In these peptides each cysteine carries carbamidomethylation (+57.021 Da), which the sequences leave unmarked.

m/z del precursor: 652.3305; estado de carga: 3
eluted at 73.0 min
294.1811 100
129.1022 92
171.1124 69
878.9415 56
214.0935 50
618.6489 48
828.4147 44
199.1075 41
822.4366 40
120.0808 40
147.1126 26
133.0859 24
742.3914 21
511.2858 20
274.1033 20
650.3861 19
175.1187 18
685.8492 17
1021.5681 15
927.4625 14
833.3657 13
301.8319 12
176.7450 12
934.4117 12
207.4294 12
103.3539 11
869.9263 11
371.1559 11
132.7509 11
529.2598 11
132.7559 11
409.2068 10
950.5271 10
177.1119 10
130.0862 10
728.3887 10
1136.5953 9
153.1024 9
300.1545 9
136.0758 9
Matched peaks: 294.1811 y2, 129.1022 y1-H2O, 171.1124 a2, 878.9415 y16(2+), 618.6489 y17(3+), 828.4147 y15(2+), 199.1075 b2, 822.4366 y7, 120.0808 imm(F), 147.1126 y1, 742.3914 y13(2+), 511.2858 y9(2+), 274.1033 internal-TGD, 650.3861 y5, 685.8492 y12(2+), 1021.5681 y9, 927.4625 y17(2+), 934.4117 b9, 869.9263 y16-H2O(2+), 371.1559 internal-PTGD, 409.2068 y3, 950.5271 y8, 130.0862 y1-NH3, 1136.5953 y10, 300.1545 b3
Call: TPTGDLSFDAKGDLKDFK (confidence 99%)
Elemental formula: C87H135N21O30 | Calculated mass: 1953.9684 Da | Share of listed intensity explained: 77% | Bond coverage: 13 of 17 | Observed mass: 1953.970 Da

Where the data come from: Proteolysis was carried out with trypsin. Mass spectrometer: Q Exactive HF.